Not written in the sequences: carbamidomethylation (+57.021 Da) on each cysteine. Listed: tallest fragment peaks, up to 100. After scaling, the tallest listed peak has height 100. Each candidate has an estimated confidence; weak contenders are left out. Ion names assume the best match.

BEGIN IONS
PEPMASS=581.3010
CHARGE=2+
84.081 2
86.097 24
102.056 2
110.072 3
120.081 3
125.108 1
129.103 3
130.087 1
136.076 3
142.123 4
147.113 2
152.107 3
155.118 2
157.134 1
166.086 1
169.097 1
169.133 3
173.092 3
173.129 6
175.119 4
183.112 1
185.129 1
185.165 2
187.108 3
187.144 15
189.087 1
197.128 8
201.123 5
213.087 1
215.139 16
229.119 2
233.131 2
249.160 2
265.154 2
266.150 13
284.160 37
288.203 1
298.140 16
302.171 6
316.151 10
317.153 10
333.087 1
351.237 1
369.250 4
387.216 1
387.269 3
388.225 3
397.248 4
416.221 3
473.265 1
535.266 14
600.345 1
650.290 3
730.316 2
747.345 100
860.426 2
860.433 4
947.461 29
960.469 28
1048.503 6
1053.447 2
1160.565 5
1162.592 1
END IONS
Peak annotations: 175.12 is y1 +R, 535.27 is y4 +SIC, 650.29 is y5 +D, 747.35 is y6 +P, 860.43 is y7 +L, 947.46 is y8 +S, 1048.50 is y9 +T, 215.14 is b2 +LT, 302.17 is b3 +S, 730.32 is y6-NH3, 197.13 is b2-H2O, 284.16 is b3-H2O, 397.25 is b4-H2O, 187.14 is a2, 173.13 is internal SL-CO, 183.11 is internal SL-H2O, 189.09 is internal TS, 201.12 is internal SL, 213.09 is internal PD, 298.14 is internal DSI-H2O, 316.15 is internal DSI, 86.10 is Imm-L/I
Sequence: LTSLPDSICR [high]
Error: +1.3 ppm
Matched intensity: 69%
Bond coverage: 7 of 9
Residues whose order the peaks leave open: S7-C9

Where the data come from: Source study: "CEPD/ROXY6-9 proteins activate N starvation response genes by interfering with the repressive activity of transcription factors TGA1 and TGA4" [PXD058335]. The biological material was derived from Arabidopsis thaliana. Sample details: strain: Col-0; material: root; treatment: biotin 150 µM, 1 h; extract: streptavidin pull-down of biotinylated proteins. The protease here was trypsin. Data acquired on Q Exactive HF. Fragments with a clear isotope pattern were recalculated as singly charged ions.